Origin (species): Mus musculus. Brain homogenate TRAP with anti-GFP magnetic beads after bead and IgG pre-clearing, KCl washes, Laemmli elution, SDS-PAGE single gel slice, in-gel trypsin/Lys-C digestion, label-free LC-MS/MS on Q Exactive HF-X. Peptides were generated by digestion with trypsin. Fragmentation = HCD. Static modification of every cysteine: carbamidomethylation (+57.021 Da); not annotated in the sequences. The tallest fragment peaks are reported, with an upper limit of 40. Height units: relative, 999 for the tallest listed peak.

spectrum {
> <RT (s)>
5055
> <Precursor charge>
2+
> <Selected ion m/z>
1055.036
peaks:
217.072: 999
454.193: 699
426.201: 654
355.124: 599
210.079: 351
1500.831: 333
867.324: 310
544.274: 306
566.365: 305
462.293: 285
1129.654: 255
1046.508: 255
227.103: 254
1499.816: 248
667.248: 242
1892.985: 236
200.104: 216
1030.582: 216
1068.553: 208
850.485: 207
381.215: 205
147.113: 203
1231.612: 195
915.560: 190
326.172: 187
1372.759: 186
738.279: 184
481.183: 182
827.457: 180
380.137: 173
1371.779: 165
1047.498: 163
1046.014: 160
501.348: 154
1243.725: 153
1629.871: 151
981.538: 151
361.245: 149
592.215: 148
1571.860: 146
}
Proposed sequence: none found